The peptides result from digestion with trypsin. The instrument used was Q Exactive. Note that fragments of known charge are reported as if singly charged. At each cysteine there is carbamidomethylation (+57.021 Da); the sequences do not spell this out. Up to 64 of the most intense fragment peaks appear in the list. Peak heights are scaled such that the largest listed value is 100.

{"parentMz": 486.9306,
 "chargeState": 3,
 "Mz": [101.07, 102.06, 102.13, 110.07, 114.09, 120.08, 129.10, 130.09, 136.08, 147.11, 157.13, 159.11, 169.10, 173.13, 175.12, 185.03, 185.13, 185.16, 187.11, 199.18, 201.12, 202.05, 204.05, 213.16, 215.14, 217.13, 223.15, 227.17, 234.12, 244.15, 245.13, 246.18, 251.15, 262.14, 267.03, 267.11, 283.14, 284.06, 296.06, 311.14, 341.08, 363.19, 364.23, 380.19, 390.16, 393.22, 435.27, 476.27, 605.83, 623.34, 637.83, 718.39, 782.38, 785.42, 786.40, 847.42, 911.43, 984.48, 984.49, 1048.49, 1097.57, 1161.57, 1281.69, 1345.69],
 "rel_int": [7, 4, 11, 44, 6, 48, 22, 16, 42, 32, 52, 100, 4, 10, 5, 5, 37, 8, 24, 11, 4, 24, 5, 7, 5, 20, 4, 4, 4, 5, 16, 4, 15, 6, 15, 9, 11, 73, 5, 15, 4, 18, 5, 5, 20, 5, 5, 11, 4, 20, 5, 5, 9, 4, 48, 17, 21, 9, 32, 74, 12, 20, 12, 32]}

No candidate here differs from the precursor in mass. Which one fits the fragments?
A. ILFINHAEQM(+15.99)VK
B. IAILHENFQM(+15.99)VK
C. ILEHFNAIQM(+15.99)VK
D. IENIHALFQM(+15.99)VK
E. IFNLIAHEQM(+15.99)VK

B - IAILHENFQM(+15.99)VK.

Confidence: very strong, 99%
Labelled peaks:
mz,ion
147.11,y1
246.18,y2
393.22,y3
782.38,y6
911.43,y7
1048.49,y8
1161.57,y9
637.83,y10²⁺
1345.69,y11
185.13,b2
129.10,y1-H2O
130.09,y1-NH3
718.39,y6-CH4SO
984.49,y8-CH4SO
1097.57,y9-CH4SO
605.83,y10-CH4SO²⁺
1281.69,y11-CH4SO
157.13,a2
364.23,ILH internal
380.19,LHE internal
435.27,AILH internal
101.07,imm. Q
102.06,imm. E
110.07,imm. H
120.08,imm. F